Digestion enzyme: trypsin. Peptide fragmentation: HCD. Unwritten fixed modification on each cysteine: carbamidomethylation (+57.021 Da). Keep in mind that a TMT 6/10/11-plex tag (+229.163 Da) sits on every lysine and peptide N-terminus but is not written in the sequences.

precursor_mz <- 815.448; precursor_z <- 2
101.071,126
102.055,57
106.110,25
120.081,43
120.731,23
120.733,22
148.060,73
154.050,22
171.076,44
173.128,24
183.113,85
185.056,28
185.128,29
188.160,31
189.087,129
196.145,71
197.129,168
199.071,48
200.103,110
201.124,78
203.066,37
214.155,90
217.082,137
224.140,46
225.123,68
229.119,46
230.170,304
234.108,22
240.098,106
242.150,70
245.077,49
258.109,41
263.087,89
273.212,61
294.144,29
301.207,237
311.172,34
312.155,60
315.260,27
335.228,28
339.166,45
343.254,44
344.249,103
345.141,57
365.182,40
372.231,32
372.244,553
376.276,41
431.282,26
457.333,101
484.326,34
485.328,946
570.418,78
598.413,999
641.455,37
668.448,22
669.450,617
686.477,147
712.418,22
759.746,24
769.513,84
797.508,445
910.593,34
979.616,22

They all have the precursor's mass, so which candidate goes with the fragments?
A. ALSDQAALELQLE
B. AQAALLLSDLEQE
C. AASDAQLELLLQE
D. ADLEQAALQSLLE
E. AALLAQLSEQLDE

E; AALLAQLSEQLDE. How many b and y ions does each candidate match? 2 for A, 4 for B, 3 for C, 2 for D and 9 for E.

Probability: 99%
What each peak is:
101.071 imm Q
102.055 imm E
148.060 y(1)
173.128 int. LS-CO
183.113 int. LS-H2O
185.128 int. AL
189.087 int. SE-CO
199.071 int. SE-H2O
200.103 int. AQ
201.124 int. LS
214.155 int. QL-CO
217.082 int. SE
229.119 int. LD
230.170 tag ion
240.098 int. EQ-H2O
242.150 int. QL
245.077 y(2)-H2O
258.109 int. EQ
263.087 y(2)
273.212 a(1)
301.207 b(1)
344.249 a(2)
345.141 int. SEQ
372.244 b(2)
457.333 a(3)
485.328 b(3)
570.418 a(4)
598.413 b(4)
641.455 a(5)
669.450 b(5)
769.513 a(6)
797.508 b(6)
910.593 b(7)
979.616 b(8)-H2O